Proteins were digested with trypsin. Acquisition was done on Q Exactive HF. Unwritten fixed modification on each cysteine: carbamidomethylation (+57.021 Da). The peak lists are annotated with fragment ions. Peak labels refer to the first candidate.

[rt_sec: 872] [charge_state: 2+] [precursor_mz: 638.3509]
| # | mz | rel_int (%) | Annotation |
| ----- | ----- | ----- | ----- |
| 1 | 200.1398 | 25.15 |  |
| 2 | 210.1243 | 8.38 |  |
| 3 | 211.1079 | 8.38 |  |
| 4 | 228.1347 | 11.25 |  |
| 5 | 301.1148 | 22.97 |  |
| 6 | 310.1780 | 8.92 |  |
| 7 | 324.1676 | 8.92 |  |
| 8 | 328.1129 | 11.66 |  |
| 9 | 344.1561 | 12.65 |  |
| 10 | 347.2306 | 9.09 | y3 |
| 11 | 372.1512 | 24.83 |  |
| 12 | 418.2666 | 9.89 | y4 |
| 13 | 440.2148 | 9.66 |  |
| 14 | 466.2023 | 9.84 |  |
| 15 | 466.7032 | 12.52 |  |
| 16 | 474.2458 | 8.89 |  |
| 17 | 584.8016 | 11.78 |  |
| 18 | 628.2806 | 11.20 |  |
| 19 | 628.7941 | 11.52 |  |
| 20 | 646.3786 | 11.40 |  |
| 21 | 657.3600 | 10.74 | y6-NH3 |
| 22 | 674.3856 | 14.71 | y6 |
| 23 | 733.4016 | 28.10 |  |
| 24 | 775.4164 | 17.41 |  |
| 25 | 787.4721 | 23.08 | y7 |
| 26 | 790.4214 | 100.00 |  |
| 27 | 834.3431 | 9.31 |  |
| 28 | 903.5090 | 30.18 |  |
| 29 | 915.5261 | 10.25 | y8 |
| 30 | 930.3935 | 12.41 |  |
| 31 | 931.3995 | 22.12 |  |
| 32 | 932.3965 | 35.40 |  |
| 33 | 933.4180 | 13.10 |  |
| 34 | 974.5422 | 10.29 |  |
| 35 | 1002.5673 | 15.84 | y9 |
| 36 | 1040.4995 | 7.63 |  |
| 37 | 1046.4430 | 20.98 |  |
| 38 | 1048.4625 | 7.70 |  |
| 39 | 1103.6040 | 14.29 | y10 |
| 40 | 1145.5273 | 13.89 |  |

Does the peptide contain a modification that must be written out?
No, none.

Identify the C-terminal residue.
K, that is, lysine.

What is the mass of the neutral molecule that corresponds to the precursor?
The neutral mass is 1274.687 Da, from (m/z − 1.00728) × 2.

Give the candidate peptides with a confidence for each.
TATSQLQQASLK (prob. 0.99)

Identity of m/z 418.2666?
m/z: 418.2666 | Ion: y4 | Description: the last 4 residues (ASLK), charge 1+

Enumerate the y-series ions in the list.
y3, y4, y6, y7, y8, y9 and y10.